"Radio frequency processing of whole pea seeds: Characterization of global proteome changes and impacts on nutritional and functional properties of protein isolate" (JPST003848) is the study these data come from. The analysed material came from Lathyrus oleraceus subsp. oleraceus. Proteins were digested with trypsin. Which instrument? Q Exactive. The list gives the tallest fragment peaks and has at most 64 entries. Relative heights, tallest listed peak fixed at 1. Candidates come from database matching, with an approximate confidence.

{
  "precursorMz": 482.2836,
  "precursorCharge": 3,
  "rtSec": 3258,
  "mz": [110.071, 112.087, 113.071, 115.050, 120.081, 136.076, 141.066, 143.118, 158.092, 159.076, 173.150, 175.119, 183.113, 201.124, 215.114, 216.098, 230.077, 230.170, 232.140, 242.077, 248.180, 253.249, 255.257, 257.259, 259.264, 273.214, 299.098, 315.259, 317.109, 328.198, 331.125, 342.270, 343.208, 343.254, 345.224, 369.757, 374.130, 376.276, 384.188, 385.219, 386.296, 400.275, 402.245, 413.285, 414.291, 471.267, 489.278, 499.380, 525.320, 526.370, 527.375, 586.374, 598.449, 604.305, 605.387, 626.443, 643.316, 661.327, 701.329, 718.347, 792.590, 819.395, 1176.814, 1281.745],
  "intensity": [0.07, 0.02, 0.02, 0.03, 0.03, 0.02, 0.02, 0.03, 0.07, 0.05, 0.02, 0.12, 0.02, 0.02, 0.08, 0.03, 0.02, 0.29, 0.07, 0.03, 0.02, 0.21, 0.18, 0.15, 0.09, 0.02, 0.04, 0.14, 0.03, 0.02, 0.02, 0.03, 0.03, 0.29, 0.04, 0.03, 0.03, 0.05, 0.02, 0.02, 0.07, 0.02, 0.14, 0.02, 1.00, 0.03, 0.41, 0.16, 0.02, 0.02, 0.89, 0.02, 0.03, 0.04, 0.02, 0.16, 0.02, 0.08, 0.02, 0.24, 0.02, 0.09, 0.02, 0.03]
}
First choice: (tmt)-IALVTGGDSGIGR - high
Modifications: a TMT 6/10/11-plex tag on the N-terminus
Calculated mass: 1443.8248 Da
Mass error: +2.9 ppm
Intensity explained: 78%
Bonds covered: 12 of 12
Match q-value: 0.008
Protein match: NADPH-dependent aldehyde reductase 1 (KIW84_030484, A0A9D4XPH4)
Residues: 44-56
Protein's organism: Pisum sativum
Neutral mass: 1443.829 Da
Residues the ladder does not order: none
Labelled peaks:
imm R-NH3: 112.087
int GG: 115.050
int TG-H2O: 141.066
y1-NH3: 158.092
int TG: 159.076
y1: 175.119
int VT-H2O: 183.113
int VT: 201.124
y2-NH3: 215.114
int TGG: 216.098
int GGD: 230.077
cleaved tag: 230.170
y2: 232.140
a1: 315.259
int GGDS: 317.109
y3-NH3: 328.198
int TGGD: 331.125
b1: 343.254
y3: 345.224
y4-NH3: 385.219
a2: 386.296
y4: 402.245
b2: 414.291
y5-H2O: 471.267
y5: 489.278
a3: 499.380
b3: 527.375
a4: 598.449
y6: 604.305
b4: 626.443
y7-H2O: 643.316
y7: 661.327
y8: 718.347
y9: 819.395